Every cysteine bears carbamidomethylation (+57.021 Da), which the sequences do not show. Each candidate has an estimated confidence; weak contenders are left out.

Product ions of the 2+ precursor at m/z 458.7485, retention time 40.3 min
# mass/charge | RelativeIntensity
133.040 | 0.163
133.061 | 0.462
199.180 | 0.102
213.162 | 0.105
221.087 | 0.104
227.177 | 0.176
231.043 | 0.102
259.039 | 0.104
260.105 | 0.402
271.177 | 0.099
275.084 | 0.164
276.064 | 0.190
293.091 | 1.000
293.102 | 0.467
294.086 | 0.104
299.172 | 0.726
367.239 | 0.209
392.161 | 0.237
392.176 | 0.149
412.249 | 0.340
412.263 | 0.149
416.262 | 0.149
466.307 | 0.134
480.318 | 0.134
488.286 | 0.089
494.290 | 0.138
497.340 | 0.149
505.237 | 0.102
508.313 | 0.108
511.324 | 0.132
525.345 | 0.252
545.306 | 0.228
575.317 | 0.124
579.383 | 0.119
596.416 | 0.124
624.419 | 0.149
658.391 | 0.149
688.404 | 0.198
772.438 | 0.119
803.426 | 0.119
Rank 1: IGQLLVCN (98%)
Formula: C39H69N11O12S
Calculated monoisotopic mass: 915.4848 Da
Precursor error: -2.6 ppm
Backbone bonds with an ion: 5 of 7
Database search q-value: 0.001
Observed mass: 915.482 Da
Peak labels: y_1 +N 133.061, y_2 +C 293.091, y_3 +V 392.161, y_4 +L 505.237, b_3 +IGQ 299.172, b_4 +L 412.249, b_5 +L 525.345, b_6 +V 624.419, y_2-NH3 276.064, b_5-NH3 508.313, a_3 271.177, a_6 596.416, internal LL-CO 199.180, internal LV 213.162, internal LL 227.177, internal VC 260.105

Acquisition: Species listed for the study: Pan troglodytes and Pongo pygmaeus. Sample details: material: seminal plasma. Proteins were digested with trypsin. Note that the instrument was Orbitrap Fusion.